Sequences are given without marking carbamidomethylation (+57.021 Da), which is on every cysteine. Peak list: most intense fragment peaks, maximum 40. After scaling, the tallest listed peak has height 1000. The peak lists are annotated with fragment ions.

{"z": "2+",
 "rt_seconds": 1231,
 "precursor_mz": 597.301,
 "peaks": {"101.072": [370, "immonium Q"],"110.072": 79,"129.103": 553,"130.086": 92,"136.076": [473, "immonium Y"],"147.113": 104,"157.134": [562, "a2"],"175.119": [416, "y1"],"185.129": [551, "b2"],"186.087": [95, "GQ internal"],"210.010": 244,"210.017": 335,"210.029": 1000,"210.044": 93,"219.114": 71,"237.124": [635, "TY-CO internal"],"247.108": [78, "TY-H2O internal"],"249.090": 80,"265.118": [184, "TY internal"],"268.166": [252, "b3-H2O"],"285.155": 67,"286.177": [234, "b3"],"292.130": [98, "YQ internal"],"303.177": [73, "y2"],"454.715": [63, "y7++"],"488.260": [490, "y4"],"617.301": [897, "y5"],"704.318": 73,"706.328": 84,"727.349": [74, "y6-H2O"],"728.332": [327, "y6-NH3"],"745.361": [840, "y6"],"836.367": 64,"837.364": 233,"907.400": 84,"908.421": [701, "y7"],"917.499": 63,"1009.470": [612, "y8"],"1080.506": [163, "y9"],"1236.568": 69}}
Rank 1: LATYQEGQQR 0.99
Formula: C50H80N16O18 | Theoretical neutral mass: 1192.5836 Da | Explained intensity: 71% | Bonds covered: 8 of 9 | Neutral mass: 1192.587 Da | Order taken from the database: G7-Q8

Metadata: The origin of the sample is Macrostomum lignano. Sample details: strain: DV1; material: tail tissue; extract: deglycosylated. Digested with trypsin. The fragmentation method was HCD, and the measurements were made on Q Exactive.